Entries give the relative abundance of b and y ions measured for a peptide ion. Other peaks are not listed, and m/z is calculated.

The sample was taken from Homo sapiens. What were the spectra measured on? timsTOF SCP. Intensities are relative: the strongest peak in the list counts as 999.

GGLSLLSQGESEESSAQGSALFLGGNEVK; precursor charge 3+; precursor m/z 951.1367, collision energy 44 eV
246.1812 258 y_2
315.1663 324 b_4
375.2238 551 y_3
428.2504 426 b_5
489.2667 266 y_4
524.2953 306 y_10++
541.3344 999 b_6
546.2882 293 y_5
596.3220 453 y_12++
603.3097 715 y_6
628.3665 524 b_7
660.3513 449 y_13++
695.8699 40 y_14++
716.3937 608 y_7
739.3859 679 y_15++
756.4250 266 b_8
813.4465 369 b_9
863.4622 817 y_8
942.4891 244 b_10
976.5462 266 y_9
1029.5211 160 b_11
1047.5834 218 y_10
1048.4926 249 y_21++
1134.6154 115 y_11
1158.5637 151 b_12
1191.6368 191 y_12
1374.6383 293 b_14
1390.7325 369 y_14

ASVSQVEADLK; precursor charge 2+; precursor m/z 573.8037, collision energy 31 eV
258.1448 271 b_3
260.1969 379 y_2
345.1768 295 b_4
375.2238 291 y_3
446.2609 586 y_4
473.2354 376 b_5
572.3038 288 b_6
575.3035 481 y_5
674.3719 630 y_6
701.3464 230 b_7
802.4305 643 y_7
887.4105 125 b_9
889.4625 999 y_8
988.5309 159 y_9
1000.4946 332 b_10
1075.5630 413 y_10

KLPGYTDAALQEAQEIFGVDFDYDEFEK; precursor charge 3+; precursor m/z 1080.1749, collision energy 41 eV
423.2238 655 y_3
644.3326 454 b_12++
755.8223 999 y_12++
775.3985 519 b_7
808.4017 571 b_15++
864.9438 837 b_16++
876.8856 668 y_14++
945.3836 402 y_7
1016.5229 513 b_19++
1030.5568 344 b_10
1147.5706 454 b_21++
1207.4790 415 y_9
1306.5474 292 y_10
1363.5688 454 y_11
1510.6373 188 y_12

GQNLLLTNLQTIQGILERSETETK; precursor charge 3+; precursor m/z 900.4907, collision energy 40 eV
300.1302 623 b_3
413.2143 760 b_4
526.2984 777 b_5
639.3824 666 b_6
740.4301 734 b_7
802.9282 999 y_14++
850.4265 572 y_7
866.9574 299 y_15++
967.5571 384 b_9
1031.0448 461 y_18++
1087.5868 658 y_19++
1092.5531 999 y_9
1095.6157 213 b_10
1144.1288 845 y_20++
1200.6709 734 y_21++

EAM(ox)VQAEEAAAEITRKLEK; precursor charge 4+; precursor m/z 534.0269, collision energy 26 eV
276.1554 513 y_2
348.1224 569 b_3
389.2395 295 y_3
447.1908 373 b_4
508.8086 419 y_8++
544.3271 456 y_9++
575.2494 564 b_5
579.8457 999 y_10++
615.3643 756 y_11++
646.2865 362 b_6
679.8856 539 y_12++
744.4069 461 y_13++
774.4832 114 y_6
775.3291 316 b_7
808.8829 274 b_15++
1016.6099 145 y_8